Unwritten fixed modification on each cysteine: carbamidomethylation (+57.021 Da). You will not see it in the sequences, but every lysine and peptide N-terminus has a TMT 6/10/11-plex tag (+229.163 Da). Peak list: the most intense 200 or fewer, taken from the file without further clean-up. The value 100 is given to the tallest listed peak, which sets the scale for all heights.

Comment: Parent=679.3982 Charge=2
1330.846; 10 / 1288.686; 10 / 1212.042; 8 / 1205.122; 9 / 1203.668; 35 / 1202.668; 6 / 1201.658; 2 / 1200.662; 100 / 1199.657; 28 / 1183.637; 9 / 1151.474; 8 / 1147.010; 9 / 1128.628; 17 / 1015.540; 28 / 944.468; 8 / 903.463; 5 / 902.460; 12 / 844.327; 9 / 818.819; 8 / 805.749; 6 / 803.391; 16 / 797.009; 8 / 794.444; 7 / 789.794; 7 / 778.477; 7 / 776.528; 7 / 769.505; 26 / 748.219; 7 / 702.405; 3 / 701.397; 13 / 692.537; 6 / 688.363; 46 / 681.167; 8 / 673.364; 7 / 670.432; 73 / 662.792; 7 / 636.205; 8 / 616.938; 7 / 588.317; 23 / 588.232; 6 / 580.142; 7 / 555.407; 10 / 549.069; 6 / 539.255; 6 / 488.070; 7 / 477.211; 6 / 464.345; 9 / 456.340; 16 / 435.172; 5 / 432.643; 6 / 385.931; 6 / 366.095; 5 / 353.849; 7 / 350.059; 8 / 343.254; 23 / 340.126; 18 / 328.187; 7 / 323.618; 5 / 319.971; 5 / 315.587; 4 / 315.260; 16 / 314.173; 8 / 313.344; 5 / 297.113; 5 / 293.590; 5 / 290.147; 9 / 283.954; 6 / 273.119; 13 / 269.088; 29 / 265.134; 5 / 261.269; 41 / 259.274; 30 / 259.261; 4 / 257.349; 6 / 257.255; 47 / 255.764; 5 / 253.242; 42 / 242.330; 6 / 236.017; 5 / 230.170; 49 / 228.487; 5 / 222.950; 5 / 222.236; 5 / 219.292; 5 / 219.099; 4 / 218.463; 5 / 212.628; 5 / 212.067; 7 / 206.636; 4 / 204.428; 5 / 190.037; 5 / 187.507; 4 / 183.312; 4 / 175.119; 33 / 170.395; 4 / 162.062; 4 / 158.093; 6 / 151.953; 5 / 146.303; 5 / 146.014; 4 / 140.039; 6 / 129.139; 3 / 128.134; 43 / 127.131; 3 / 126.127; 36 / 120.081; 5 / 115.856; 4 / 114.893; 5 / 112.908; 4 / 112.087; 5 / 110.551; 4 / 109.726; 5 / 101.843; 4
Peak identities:
b4 670.432
intact tag 230.170
y6 688.363
reporter ion 128.134
reporter ion 126.127
y1 175.119
y9 1015.540
b5 769.505
b1 343.254
y7 803.391
a1 315.260
b2 456.340
y2-NH3 273.119
y8 902.460
b3 555.407
y2 290.147
int VDV 314.173
int LVD 328.187
y1-NH3 158.093
R-NH3 immonium 112.087
y8 13C 903.463
reporter ion 129.139
reporter ion 127.131
Plausible peptides:
1. LLVDVIGEDR, probability 99%
PTMs: only the fixed ones; Molecular formula: C57[13C]4H105N14[15N]O19; Calculated monoisotopic mass: 1356.7816 Da; Precursor mass error: +0.2 ppm; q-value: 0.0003

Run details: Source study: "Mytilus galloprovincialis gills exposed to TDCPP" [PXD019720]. Origin (species): Mytilus galloprovincialis. Recorded for this sample: run type: fraction series; material: gills; mixed conditions: control, solvent control (acetone) and TDCPP 10 µg/L at 7 and 28 days; extract: high pH reversed-phase peptide fraction; fraction: fraction 4. The proteins were cleaved with trypsin. Spectra from LTQ Orbitrap Elite.